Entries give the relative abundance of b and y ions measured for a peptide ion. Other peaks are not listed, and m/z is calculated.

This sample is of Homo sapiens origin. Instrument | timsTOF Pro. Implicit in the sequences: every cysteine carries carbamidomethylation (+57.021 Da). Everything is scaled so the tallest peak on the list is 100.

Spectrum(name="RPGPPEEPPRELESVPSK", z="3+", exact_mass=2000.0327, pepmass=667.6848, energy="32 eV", peak_mz=np.array([234.145,331.198,380.216,479.243,505.288,517.298,619.841,621.815,634.331,646.341,684.362,742.878,759.425,763.373,786.394,835.928,860.426,874.447,922.973,927.971,957.479]), rel=np.array([47,100,45,49,76,33,79,41,36,38,55,68,60,53,58,93,17,7,54,40,16]), label=["y2+","y3+","y7++","b9++","b5+","y5+","y11++","b11++","b6+","y6+","y12++","b13++","y7+","b7+","b14++","b15++","b8+","y16++","y17++","b17++","b9+"])

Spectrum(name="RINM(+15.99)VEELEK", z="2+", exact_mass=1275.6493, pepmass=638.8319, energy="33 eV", peak_mz=np.array([270.192,276.155,384.235,389.239,518.282,531.271,630.339,647.325,746.393,759.382,888.424,1001.508,1130.551]), rel=np.array([41,80,18,49,18,81,52,38,36,48,41,39,100]), label=["b2+","y2+","b3+","y3+","y4+","b4+","b5+","y5+","y6+","b6+","b7+","b8+","b9+"])

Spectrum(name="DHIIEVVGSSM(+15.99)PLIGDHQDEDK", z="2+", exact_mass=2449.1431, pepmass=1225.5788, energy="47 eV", peak_mz=np.array([253.093,366.177,479.261,608.304,634.268,707.372,771.327,806.441,863.462,943.375,1037.526,1266.596,1644.717]), rel=np.array([71,87,57,64,100,86,64,45,52,49,35,12,31]), label=["b2+","b3+","b4+","b5+","y5+","b6+","y6+","b7+","b8+","y8+","b10+","y11+","y15+"])

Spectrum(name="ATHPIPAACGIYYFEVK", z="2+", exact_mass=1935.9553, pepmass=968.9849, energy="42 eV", peak_mz=np.array([246.181,310.151,407.204,520.288,522.292,617.341,685.356,688.378,759.415,848.419,919.445,961.503,1089.551,1178.555,1249.592,1252.614,1417.682,1627.819]), rel=np.array([47,60,18,100,14,34,22,38,32,32,6,35,15,42,21,14,26,25]), label=["y2+","b3+","b4+","b5+","y4+","b6+","y5+","b7+","b8+","y6+","b9+","y7+","b11+","y9+","y10+","b12+","y12+","y14+"])

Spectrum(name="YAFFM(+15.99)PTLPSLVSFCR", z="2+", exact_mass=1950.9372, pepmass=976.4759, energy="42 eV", peak_mz=np.array([235.108,335.150,382.176,482.218,529.245,569.250,668.318,676.280,773.333,781.403,868.435,874.380,965.487,987.464,1078.571,1179.619,1276.672,1284.633,1423.707,1470.734,1570.776]), rel=np.array([9,78,67,32,7,58,46,81,16,39,20,14,100,41,7,62,82,7,15,7,9]), label=["b2+","y2+","b3+","y3+","b4+","y4+","y5+","b5+","b6+","y6+","y7+","b7+","y8+","b8+","y9+","y10+","y11+","b11+","y12+","b13+","y13+"])